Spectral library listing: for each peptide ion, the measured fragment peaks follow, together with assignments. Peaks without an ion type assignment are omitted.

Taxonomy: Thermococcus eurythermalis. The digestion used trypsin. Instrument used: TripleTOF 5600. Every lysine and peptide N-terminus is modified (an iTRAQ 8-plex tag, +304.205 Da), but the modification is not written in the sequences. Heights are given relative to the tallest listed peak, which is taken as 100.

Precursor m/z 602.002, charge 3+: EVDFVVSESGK
305.212;36[cleaved tag]  434.259;44[b(1)]  451.311;100[y(1)]  533.326;25[b(2)]  648.346;84[b(3)]  767.433;15[a(4)]  795.423;31[b(4)]  811.461;15[y(5)]  894.475;22[b(5)]
Certainty: high

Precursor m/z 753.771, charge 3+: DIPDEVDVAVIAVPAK
185.128;5[internal IA]  187.109;4[internal VD-CO]  213.158;4[internal VI]  215.103;9[internal VD]  284.197;4[internal AVI]  305.209;4[cleaved tag]  310.204;6[y(3)++]  342.129;9[internal PDE]  420.237;35[b(1)]  451.313;27[y(1)]
505.322;5[a(2)]  522.347;9[y(2)]  533.320;77[b(2)]  556.224;33[internal PDEVD]  619.403;92[y(3)]  718.477;15[y(4)]  745.401;15[b(4)]  789.516;5[y(5)]  874.446;24[b(5)]  902.605;4[y(6)]
973.514;6[b(6)]  1088.539;100[b(7)]  1187.609;14[b(8)]  1258.643;11[b(9)]  1357.725;7[b(10)]
Certainty: high